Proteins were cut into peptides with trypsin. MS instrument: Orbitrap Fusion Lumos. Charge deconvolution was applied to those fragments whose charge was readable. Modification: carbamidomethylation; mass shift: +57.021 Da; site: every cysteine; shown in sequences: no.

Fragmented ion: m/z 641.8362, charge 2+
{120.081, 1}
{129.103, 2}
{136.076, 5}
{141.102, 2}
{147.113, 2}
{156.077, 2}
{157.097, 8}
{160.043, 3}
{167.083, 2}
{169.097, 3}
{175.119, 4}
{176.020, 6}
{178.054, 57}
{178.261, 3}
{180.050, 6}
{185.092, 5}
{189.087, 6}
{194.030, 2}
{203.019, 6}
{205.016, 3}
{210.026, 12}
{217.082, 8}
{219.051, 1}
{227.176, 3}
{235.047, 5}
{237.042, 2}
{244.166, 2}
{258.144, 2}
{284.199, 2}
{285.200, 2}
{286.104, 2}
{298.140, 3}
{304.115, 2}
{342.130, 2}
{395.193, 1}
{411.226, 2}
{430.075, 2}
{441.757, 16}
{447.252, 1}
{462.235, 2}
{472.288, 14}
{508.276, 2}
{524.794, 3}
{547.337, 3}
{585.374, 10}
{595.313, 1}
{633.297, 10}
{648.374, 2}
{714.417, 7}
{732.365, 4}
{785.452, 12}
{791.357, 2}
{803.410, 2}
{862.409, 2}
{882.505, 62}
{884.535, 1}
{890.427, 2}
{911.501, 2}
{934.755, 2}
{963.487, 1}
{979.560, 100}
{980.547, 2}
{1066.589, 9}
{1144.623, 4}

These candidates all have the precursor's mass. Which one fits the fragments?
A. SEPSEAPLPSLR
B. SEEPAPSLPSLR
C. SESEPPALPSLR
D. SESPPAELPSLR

It's D: SESPPAELPSLR. b and y ion matches: 7 for A, 5 for B, 7 for C and 11 for D.

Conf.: near certain
Annotation: 979.560 = y9, 882.505 = y8, 441.757 = y8²⁺, 472.288 = y4, 785.452 = y7, 585.374 = y5, 1066.589 = y10, 217.082 = b2, 157.097 = int(SP-CO), 714.417 = y6, 189.087 = a2, 185.092 = int(SP), 175.119 = y1, 169.097 = int(PA), 524.794 = y10-H2O²⁺, 298.140 = int(PAE), 286.104 = b3-H2O, 304.115 = b3, 141.102 = int(PA-CO), 508.276 = int(PPAEL), 167.083 = int(SP-H2O), 411.226 = int(PAEL), 890.427 = b9-H2O, 395.193 = int(PPAE), 595.313 = int(PAELPS)